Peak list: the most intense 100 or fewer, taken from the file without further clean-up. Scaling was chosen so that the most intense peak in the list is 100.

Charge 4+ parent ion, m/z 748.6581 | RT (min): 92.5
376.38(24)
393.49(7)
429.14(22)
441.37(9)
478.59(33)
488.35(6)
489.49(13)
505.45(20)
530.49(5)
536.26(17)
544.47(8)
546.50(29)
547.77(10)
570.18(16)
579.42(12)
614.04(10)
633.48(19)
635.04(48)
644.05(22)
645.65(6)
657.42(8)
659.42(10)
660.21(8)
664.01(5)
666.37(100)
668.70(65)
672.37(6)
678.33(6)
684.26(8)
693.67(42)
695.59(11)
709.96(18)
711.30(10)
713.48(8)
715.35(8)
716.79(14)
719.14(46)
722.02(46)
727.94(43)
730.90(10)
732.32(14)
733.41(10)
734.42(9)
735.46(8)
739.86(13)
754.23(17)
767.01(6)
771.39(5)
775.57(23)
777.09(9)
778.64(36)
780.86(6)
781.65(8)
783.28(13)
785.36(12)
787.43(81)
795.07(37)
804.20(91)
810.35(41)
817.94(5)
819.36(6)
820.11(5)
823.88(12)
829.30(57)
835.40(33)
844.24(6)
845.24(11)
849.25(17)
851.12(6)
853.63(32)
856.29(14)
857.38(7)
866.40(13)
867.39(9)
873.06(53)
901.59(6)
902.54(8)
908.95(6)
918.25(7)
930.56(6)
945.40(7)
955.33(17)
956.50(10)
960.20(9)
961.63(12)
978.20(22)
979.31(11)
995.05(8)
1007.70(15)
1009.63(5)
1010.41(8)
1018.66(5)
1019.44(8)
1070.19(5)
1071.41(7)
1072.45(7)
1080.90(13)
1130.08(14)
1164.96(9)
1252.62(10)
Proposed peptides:
* (+229.16)-EANIQAVDSEVGLTK(+229.16)EDTQEK(+229.16) [almost certain]
Elemental formula: C119[13C]12H218N29[15N]3O46 | Monoisotopic mass: 2990.6017 Da | Intensity explained: 38% | Bonds covered: 15 of 20 | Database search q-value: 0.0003 | From protein: STE20-like serine/threonine-protein kinase (SLK, Q9H2G2)
Ions assigned: 376.38 -> y1 | 505.45 -> y2 | 633.48 -> y3 | 668.70 -> y7²⁺ | 719.14 -> y8²⁺ | 775.57 -> y9²⁺ | 804.20 -> y10²⁺ | 853.63 -> y11²⁺ | 918.25 -> y12²⁺ | 1019.44 -> y14²⁺ | 544.47 -> b3 | 657.42 -> b4 | 785.36 -> b5 | 644.05 -> b10²⁺ | 693.67 -> b11²⁺ | 722.02 -> b12²⁺ | 778.64 -> b13²⁺ | 829.30 -> b14²⁺ | 1007.70 -> b15²⁺ | 1130.08 -> b17²⁺ | 488.35 -> y2-NH3 | 635.04 -> b10-H2O²⁺ | 820.11 -> b14-H2O²⁺ | 961.63 -> y13²⁺ or y6-NH3

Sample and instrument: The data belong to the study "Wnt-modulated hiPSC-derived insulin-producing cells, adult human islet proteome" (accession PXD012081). Taxonomy: Homo sapiens. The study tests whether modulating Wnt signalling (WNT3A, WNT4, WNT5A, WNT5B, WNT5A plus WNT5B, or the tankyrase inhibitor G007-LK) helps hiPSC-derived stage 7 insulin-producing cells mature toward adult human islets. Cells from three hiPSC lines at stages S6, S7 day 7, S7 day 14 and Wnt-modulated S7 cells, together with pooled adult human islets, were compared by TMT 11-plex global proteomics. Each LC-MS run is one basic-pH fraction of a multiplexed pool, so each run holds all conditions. Recorded for this sample: run type: fraction series; material: hiPSC-derived pancreatic endocrine cells and adult pancreatic islets (mixed in TMT pool); extract: basic pH reversed-phase peptide fraction. Protease: trypsin. Fragmentation: CID; instrument: Orbitrap Fusion. Fragment tolerance: 0.5 m/z.